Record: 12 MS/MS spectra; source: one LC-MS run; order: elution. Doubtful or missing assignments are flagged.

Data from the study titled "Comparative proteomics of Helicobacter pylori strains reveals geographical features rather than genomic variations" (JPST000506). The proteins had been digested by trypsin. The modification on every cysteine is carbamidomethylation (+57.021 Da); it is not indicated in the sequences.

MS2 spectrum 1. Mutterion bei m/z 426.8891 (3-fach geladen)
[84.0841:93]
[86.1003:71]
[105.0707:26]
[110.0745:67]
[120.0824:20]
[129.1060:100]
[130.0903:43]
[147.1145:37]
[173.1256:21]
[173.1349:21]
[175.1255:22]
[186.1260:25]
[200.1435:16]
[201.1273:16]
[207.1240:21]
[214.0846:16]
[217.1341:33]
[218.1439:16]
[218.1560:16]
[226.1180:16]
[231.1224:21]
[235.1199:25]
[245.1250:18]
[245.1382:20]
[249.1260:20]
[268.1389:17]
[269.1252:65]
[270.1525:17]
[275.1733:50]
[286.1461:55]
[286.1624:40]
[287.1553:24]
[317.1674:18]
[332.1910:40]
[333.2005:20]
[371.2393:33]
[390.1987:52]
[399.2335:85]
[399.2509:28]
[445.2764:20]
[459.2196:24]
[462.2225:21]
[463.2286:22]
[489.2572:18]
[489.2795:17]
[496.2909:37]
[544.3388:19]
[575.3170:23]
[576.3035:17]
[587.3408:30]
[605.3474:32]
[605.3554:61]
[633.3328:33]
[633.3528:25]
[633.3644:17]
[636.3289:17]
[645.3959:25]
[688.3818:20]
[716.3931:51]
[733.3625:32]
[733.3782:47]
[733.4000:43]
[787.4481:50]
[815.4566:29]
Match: LSCGKPFVN(+0.98)GAK
Estimated probability: 90%
What each peak is: {"147.1145": "y1", "275.1733": "y3", "390.1987": "y4", "489.2572": "y5", "245.1382": "y5²⁺", "636.3289": "y6", "733.3782": "y7", "201.1273": "b2", "173.1256": "a2", "120.0824": "immonium F"}

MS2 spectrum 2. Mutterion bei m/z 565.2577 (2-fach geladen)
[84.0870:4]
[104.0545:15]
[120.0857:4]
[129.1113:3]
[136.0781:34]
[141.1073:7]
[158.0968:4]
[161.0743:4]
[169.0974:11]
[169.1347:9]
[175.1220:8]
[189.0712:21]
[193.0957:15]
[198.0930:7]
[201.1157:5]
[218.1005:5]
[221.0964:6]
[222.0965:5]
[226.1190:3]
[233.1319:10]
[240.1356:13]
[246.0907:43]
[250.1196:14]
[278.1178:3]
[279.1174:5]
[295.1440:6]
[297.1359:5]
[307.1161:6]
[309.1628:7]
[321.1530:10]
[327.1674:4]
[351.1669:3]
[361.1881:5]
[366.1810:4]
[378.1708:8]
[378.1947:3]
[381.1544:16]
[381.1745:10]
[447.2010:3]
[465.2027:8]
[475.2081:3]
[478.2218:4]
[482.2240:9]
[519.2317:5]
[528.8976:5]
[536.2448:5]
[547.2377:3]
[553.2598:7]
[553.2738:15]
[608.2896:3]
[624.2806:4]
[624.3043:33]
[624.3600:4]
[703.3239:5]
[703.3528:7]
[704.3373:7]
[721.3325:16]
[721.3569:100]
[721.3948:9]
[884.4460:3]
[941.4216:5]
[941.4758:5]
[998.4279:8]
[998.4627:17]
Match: MGGYPAASGYR
Estimated probability: 99%
What each peak is: {"175.1220": "y1", "553.2738": "y5", "624.3043": "y6", "721.3569": "y7", "361.1881": "y7²⁺", "998.4627": "y10", "189.0712": "b2", "246.0907": "b3", "321.1530": "y2-NH3", "378.1708": "y3-NH3", "465.2027": "y4-NH3", "536.2448": "y5-NH3", "703.3528": "y7-H2O", "704.3373": "y7-NH3", "161.0743": "a2", "169.0974": "int(PA)", "240.1356": "int(PAA)", "327.1674": "int(PAAS)", "104.0545": "immonium M", "136.0781": "immonium Y"}

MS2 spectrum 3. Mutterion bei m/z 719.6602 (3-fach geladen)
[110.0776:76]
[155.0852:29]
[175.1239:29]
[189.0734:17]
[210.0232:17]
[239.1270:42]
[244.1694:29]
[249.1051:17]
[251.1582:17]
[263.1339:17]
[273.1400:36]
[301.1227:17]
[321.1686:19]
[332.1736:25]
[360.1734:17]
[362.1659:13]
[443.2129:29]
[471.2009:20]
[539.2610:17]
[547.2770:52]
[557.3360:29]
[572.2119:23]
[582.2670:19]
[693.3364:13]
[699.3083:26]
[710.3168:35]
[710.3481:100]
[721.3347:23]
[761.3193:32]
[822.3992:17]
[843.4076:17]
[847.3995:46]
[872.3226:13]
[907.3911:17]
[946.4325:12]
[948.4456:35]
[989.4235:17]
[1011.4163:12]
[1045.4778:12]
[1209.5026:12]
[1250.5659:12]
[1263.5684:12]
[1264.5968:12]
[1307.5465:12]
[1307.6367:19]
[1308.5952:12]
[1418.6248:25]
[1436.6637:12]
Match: PGMGQLHEGSNTTHYSVADR
Estimated probability: 90%
What each peak is: {"547.2770": "y5", "710.3481": "y6", "847.3995": "y7", "948.4456": "y8", "582.2670": "y10²⁺", "1250.5659": "y11", "1436.6637": "y13", "471.2009": "b5", "721.3347": "b7", "907.3911": "b9", "1209.5026": "b12", "443.2129": "y4-NH3", "1418.6248": "y13-H2O", "710.3168": "y13-NH3²⁺"}

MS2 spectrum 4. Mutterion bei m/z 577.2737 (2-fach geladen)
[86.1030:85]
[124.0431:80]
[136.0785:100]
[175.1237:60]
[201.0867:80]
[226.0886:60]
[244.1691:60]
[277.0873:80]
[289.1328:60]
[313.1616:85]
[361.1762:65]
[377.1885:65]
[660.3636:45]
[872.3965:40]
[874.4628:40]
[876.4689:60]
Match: no peptide assigned

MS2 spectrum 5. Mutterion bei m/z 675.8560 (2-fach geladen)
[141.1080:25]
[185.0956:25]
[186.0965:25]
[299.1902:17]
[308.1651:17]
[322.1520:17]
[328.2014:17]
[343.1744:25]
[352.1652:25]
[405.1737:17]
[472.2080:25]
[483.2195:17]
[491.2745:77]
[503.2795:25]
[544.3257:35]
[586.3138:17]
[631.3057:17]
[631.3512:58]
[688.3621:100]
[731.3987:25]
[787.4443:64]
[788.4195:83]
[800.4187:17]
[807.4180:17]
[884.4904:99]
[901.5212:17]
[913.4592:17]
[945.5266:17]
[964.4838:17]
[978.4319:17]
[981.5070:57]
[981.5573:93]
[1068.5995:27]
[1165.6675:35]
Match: ANPSPPVGSALGQR
Estimated probability: 75%
Also possible: other (25%)
What each peak is: {"544.3257": "y5", "631.3512": "y6", "688.3621": "y7", "787.4443": "y8", "884.4904": "y9", "981.5573": "y10", "491.2745": "y10²⁺", "1068.5995": "y11", "343.1744": "y3-NH3", "352.1652": "b4-H2O"}

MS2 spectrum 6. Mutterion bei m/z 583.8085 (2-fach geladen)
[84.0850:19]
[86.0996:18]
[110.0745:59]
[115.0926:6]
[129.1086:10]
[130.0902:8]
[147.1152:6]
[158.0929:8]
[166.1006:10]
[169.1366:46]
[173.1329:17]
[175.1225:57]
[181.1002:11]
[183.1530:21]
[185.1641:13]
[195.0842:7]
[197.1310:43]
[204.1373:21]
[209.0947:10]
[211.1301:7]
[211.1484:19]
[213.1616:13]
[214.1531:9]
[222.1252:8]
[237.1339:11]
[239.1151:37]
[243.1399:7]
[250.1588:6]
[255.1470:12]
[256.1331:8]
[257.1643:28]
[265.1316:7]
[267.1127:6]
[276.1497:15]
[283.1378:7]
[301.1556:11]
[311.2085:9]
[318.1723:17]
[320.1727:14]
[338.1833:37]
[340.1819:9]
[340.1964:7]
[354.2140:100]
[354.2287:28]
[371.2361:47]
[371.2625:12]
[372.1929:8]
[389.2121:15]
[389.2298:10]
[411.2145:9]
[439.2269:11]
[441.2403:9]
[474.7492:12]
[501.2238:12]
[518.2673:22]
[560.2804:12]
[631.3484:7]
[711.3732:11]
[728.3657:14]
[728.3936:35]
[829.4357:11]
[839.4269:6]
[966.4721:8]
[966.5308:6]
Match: TVHTPIEANGK
Estimated probability: 99%
What each peak is: {"147.1152": "y1", "204.1373": "y2", "318.1723": "y3", "389.2121": "y4", "631.3484": "y6", "728.3936": "y7", "829.4357": "y8", "338.1833": "b3", "439.2269": "b4", "301.1556": "y3-NH3", "372.1929": "y4-NH3", "501.2238": "y5-NH3", "711.3732": "y7-NH3", "474.7492": "y9-H2O²⁺", "320.1727": "b3-H2O", "518.2673": "b5-H2O"}

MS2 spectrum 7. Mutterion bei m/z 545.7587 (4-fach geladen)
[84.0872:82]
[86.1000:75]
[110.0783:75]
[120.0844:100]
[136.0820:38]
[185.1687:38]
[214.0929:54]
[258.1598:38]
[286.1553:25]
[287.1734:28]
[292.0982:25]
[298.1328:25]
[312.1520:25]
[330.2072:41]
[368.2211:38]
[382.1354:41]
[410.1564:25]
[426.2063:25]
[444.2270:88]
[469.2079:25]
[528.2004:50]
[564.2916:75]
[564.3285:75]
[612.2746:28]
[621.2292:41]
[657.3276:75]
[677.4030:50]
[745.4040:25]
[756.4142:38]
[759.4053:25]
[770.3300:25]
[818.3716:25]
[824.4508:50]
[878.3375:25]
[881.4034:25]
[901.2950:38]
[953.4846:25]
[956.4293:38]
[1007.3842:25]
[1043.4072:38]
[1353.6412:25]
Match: SSGELESHTDSPEFISSSK(+27.99)K
Estimated probability: 20%
Also possible: SSGELESHTDSPEFISSSKK(+27.99) (5%); other (75%)
What each peak is (best match): {"564.2916": "y5", "824.4508": "y7", "953.4846": "y8", "1353.6412": "y12", "1043.4072": "b10"}

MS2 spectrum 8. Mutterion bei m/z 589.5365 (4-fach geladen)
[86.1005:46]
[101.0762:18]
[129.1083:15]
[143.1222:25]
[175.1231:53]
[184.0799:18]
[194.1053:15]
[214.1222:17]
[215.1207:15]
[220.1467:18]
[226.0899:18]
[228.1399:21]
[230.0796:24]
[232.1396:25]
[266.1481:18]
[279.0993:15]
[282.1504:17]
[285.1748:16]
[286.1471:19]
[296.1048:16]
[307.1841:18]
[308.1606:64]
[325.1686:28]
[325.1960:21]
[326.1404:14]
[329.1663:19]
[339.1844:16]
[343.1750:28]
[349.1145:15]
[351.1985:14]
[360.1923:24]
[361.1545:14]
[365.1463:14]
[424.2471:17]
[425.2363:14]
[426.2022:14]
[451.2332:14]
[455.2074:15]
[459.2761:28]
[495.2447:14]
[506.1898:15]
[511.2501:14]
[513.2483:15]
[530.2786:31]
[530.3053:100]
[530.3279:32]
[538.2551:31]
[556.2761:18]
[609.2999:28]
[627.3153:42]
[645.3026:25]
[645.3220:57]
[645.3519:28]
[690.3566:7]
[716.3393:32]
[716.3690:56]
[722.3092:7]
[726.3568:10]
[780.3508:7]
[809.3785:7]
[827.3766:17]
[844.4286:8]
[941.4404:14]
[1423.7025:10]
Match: NPISGSAVNSAGIDNNQAN(+0.98)AVQGR
Estimated probability: 90%
What each peak is: {"232.1396": "y2", "360.1923": "y3", "459.2761": "y4", "530.3053": "y5", "645.3220": "y6", "716.3690": "y7", "844.4286": "y8", "556.2761": "b6", "627.3153": "b7", "343.1750": "y3-NH3", "941.4404": "y9-NH3", "308.1606": "b3-NH3", "451.2332": "b5-H2O", "538.2551": "b6-H2O", "609.2999": "b7-H2O"}

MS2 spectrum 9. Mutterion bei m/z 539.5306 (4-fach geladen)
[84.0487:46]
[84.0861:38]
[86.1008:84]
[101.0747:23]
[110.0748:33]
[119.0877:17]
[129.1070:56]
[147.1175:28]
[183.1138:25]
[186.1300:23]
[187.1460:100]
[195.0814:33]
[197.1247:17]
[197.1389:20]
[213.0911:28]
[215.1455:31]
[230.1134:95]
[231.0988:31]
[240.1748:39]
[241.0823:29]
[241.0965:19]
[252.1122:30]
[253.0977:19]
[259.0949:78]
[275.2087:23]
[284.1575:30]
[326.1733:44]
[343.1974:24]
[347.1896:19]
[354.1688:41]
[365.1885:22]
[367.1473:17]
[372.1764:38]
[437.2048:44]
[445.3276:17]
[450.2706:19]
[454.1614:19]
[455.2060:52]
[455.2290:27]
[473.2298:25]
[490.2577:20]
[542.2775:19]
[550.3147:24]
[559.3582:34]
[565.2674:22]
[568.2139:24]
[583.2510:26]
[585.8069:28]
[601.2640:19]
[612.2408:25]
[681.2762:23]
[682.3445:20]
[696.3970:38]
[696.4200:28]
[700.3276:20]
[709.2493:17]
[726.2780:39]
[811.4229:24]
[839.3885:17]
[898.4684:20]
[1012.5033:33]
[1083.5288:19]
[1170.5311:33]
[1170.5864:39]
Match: EEITERLKEQHASLDLDK picked at isotope +1
Estimated probability: 70%
Also possible: other (30%)
What each peak is: {"490.2577": "y4", "898.4684": "y8", "259.0949": "b2", "372.1764": "b3", "473.2298": "b4", "241.0823": "b2-H2O", "354.1688": "b3-H2O", "231.0988": "a2", "110.0748": "immonium H"}

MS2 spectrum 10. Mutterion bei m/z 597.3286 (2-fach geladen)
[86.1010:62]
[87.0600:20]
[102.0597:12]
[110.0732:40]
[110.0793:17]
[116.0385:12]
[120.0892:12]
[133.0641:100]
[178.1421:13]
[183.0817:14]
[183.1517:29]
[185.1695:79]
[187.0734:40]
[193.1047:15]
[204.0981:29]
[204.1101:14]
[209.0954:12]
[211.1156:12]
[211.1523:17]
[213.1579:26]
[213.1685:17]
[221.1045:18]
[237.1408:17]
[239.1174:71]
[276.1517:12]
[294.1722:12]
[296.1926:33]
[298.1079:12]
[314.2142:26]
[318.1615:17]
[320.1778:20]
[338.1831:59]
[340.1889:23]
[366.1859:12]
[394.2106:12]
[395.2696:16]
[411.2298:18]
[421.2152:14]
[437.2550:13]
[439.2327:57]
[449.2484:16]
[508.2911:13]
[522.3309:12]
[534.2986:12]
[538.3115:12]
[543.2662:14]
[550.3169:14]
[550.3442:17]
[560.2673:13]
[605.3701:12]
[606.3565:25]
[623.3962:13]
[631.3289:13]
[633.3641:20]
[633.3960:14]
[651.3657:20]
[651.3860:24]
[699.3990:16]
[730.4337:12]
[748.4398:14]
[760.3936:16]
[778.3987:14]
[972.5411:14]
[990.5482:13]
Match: LVTVHTPIEAN
Estimated probability: 98%
What each peak is: {"204.0981": "y2", "213.1579": "b2", "550.3442": "b5", "651.3860": "b6", "748.4398": "b7", "990.5482": "b9", "187.0734": "y2-NH3", "296.1926": "b3-H2O", "395.2696": "b4-H2O", "633.3641": "b6-H2O", "730.4337": "b7-H2O", "972.5411": "b9-H2O", "338.1831": "int(TVH)", "340.1889": "int(PIE)", "437.2550": "int(VTVH)", "439.2327": "int(TVHT)", "110.0732": "immonium H"}

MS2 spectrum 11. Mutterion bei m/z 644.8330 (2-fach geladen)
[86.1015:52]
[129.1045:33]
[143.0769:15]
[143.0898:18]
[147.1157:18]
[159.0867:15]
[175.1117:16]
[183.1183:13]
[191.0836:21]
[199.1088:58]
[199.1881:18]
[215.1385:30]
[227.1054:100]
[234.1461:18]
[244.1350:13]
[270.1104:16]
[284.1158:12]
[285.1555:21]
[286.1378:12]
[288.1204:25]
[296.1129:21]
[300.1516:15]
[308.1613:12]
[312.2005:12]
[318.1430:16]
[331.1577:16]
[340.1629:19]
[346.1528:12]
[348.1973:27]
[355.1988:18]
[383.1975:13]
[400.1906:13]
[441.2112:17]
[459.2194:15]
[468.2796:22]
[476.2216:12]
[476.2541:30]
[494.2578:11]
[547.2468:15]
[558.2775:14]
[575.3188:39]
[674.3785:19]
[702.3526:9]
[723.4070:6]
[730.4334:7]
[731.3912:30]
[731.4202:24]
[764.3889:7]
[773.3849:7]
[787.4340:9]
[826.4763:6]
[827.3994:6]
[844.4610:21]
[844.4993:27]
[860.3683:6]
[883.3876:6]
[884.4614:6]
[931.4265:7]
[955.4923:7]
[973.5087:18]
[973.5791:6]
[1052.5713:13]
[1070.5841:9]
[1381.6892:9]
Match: SMPEIGVVGANSK
Estimated probability: 99%
What each peak is: {"147.1157": "y1", "234.1461": "y2", "476.2541": "y5", "575.3188": "y6", "674.3785": "y7", "731.3912": "y8", "844.4993": "y9", "1070.5841": "y11", "129.1045": "y1-H2O", "331.1577": "y3-NH3", "459.2194": "y5-NH3", "558.2775": "y6-NH3", "826.4763": "y9-H2O", "1052.5713": "y11-H2O", "191.0836": "a2"}

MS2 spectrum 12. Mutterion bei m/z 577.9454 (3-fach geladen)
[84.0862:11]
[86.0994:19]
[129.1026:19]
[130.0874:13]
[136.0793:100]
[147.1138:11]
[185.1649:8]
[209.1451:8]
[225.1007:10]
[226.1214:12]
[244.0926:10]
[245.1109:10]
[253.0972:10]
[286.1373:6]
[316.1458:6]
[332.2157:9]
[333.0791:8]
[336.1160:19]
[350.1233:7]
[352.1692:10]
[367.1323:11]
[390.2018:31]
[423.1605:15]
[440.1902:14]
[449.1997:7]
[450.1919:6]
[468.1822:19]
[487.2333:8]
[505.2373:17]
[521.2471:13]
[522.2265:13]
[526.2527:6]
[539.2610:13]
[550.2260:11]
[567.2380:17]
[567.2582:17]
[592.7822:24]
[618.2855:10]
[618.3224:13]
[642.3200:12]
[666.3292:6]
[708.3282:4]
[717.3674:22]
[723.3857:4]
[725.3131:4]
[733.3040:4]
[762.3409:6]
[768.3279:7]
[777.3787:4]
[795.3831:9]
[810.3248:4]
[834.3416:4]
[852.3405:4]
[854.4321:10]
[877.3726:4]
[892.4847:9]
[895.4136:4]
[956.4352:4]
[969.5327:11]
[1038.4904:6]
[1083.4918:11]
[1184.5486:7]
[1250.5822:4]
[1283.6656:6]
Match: DGYIVTN(+0.98)NHVIDGADK
Estimated probability: 55%
Also possible: DGYIVTNN(+0.98)HVIDGADK (45%)
What each peak is (best match): {"147.1138": "y1", "390.2018": "y4", "717.3674": "y7", "854.4321": "y8", "1083.4918": "y10", "1184.5486": "y11", "592.7822": "y11²⁺", "642.3200": "y12²⁺", "336.1160": "b3", "449.1997": "b4", "129.1026": "y1-H2O", "130.0874": "y1-NH3", "245.1109": "y2-NH3", "316.1458": "y3-NH3", "244.0926": "int(DGA)", "286.1373": "int(IDG)", "367.1323": "int(N(+0.98)NH)", "468.1822": "int(TN(+0.98)NH)"}